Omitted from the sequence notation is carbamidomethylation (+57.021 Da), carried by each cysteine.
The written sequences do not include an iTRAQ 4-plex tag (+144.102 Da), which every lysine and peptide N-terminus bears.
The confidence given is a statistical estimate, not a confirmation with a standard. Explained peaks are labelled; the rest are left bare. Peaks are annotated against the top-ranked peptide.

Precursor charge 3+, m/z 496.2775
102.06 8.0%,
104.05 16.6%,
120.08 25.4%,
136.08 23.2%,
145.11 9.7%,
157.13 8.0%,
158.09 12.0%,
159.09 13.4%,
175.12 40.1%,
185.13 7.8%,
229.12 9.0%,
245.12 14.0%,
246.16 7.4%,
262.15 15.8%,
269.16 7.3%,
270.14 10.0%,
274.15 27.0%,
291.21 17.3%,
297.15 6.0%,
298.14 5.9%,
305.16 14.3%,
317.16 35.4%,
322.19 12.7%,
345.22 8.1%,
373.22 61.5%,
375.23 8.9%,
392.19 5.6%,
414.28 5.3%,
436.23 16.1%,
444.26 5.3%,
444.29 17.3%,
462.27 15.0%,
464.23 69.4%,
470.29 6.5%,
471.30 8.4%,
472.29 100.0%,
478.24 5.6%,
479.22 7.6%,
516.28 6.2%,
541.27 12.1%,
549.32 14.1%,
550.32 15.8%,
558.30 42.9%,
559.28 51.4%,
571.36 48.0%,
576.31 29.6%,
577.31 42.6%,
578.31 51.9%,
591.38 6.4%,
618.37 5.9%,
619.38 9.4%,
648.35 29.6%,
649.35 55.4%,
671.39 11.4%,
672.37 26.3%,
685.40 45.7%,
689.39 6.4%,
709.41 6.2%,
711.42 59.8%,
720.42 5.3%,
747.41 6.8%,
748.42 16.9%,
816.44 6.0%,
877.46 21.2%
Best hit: not identified
Precursor neutral mass: 1485.811 Da

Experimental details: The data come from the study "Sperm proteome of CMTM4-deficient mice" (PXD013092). Sample origin: Mus musculus. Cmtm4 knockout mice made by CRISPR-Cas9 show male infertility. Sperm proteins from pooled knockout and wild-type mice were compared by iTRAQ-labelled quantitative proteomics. The sample: material: sperm; itraq mix: Cmtm4 knockout and wild type. The proteins had been digested by trypsin. The peptides were measured on Q Exactive.